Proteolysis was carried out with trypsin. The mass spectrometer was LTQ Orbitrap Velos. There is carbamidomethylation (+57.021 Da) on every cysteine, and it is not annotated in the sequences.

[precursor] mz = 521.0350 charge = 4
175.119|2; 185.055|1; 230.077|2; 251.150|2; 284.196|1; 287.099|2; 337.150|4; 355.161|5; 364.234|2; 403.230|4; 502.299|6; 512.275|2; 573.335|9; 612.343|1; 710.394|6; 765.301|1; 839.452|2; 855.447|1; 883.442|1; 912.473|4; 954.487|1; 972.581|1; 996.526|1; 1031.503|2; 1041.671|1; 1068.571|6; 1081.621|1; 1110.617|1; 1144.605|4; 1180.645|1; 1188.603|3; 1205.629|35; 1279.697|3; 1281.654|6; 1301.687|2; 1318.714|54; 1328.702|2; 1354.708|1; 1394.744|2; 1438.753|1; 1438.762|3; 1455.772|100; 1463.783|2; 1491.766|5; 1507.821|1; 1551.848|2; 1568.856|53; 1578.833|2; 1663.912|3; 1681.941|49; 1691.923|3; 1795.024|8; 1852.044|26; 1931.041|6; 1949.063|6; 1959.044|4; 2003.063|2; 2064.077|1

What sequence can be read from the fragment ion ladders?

Neutral precursor mass: 2080.111 Da, from m/z 521.0350 at charge 4+.

y ions read from the C-terminal end; the starting point is water plus a proton (19.018):
y1 175.119: +156.101 = R
y3 403.230: +228.111 = a gap (could be D + L/I, or E + V, or M + P, in either order)
y4 502.299: +99.069 = V
y5 573.335: +71.036 = A
y6 710.394: +137.059 = H
y8 912.473: +202.079 = a gap (could be A + M, or T + T, in either order)
y9 1068.571: +156.098 = R
y10 1205.629: +137.058 = H
y11 1318.714: +113.085 = L/I
y12 1455.772: +137.058 = H
y13 1568.856: +113.084 = L/I
y14 1681.941: +113.085 = L/I
y15 1795.024: +113.083 = L/I
y16 1852.044: +57.020 = G
The gap from the last y ion to the whole peptide (MH+) is 229.07, which corresponds to a gap (could be D + N, in either order)

b series from the N-terminal end, starting value H+ (1.007):
b2 230.077: +229.070 = a gap (could be D + N, in either order)
b3 287.099: +57.022 = G

Combined: [229.070]GLLLHLHR[202.079]HAV[228.111]R. These steps give only the mass of each gap. Mass does not tell L from I, so L stands for either.

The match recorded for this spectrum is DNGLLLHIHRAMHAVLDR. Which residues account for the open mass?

DN accounts for the 229.070 gap (calc. 229.070).
AM accounts for the 202.079 gap (calc. 202.078).
LD accounts for the 228.111 gap (calc. 228.111).
The peptide's calculated mass is 2080.111 Da.

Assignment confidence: 99%
Assigned peaks: y1+ at 175.12; b2+ at 230.08; internal LH at 251.15; internal GLL at 284.20; b3+ at 287.10; internal LLH at 364.23; y3+ at 403.23; y4+ at 502.30; y5+ at 573.34; y6+ at 710.39; y8+ at 912.47; b9-NH3+ at 996.53; y9+ at 1068.57; y10-NH3+ at 1188.60; y10+ at 1205.63; y11-NH3+ at 1301.69; y11+ at 1318.71; b12-NH3+ at 1354.71; y12-NH3+ at 1438.75; y12+ at 1455.77; b13-NH3+ at 1491.77; y13+ at 1568.86; y14+ at 1681.94; y15+ at 1795.02; y16+ at 1852.04; y17-NH3+ at 1949.06